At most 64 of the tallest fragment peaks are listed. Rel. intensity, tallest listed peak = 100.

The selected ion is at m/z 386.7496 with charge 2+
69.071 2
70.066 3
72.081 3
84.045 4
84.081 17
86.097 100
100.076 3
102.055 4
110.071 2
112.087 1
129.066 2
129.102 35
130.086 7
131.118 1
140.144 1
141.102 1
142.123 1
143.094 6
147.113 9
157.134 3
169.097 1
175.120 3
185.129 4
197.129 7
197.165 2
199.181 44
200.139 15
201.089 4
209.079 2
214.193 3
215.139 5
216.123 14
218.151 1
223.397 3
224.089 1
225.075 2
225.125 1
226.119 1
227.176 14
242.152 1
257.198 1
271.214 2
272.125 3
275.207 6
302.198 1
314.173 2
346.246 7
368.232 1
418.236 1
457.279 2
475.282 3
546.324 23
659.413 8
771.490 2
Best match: ILAEAKK
Est. probability: 50%
Competing matches: LLAEAKK (50%)
Labelled peaks for the first candidate:
* 84.05 = E-H2O immonium
* 84.08 = K-NH3 immonium
* 86.10 = L/I immonium
* 102.06 = E immonium
* 129.10 = y1-H2O
* 130.09 = y1-NH3
* 147.11 = y1
* 157.13 = int. LA-CO
* 185.13 = int. LA
* 199.18 = a2
* 200.14 = int. AK
* 227.18 = b2
* 257.20 = y2-H2O
* 272.13 = int. AEA
* 275.21 = y2
* 314.17 = int. LAE
* 346.25 = y3
* 457.28 = y4-H2O
* 475.28 = y4
* 546.32 = y5
* 659.41 = y6

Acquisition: Sample: Saccharomyces cerevisiae. The sample: material: cell lysate; extract: GFP-Trap immunoprecipitate. The digesting enzyme was trypsin. The data come from Q Exactive HF. Multiply charged fragments may be listed at their singly charged m/z, since the data were charge-deconvoluted.